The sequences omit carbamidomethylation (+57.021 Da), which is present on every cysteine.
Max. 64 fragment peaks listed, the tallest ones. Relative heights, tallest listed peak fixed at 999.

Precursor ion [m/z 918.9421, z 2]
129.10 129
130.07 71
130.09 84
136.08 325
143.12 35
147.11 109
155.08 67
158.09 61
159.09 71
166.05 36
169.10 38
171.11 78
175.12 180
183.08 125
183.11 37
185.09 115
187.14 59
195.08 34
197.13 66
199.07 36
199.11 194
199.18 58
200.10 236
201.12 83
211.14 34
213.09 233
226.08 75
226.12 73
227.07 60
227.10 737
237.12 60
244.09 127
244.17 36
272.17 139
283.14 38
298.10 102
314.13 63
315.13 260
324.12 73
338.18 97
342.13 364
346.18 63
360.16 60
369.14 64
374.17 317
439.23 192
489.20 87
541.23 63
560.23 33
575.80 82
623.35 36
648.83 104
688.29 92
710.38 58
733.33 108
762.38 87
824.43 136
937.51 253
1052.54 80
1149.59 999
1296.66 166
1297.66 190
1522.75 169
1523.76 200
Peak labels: 136.08 [imm. Y], 158.09 [y1-NH3], 175.12 [y1], 183.08 [b2-NH3], 185.09 [internal-DP-CO], 199.11 [internal-PE-CO], 200.10 [b2], 213.09 [internal-DP], 227.10 [internal-PE], 244.09 [internal-QD], 298.10 [b3-NH3], 315.13 [b3], 324.12 [internal-DPE-H2O], 338.18 [y2], 342.13 [internal-DPE], 360.16 [internal-FPD], 374.17 [internal-PEF], 439.23 [y3], 489.20 [internal-DPEF], 541.23 [b5], 623.35 [y5], 648.83 [y11++], 688.29 [b6], 710.38 [y6], 824.43 [y7], 937.51 [y8], 1052.54 [y9], 1149.59 [y10], 1296.66 [y11], 1297.66 [y11 M+1], 1522.75 [y13], 1523.76 [y13 M+1]
Peptide call: AQDPEFPDLNSAITYR
Posterior probability: 99%
Other possibilities: nothing close
Mods: none | Formula: C81H121N21O28 | Neutral mass: 1835.870 Da | Stretches of unproven order: A1-Q2, P4-E5, A12-I13

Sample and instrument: The sample was digested using trypsin. The measurements used Q Exactive as the mass spectrometer and HCD for fragmentation.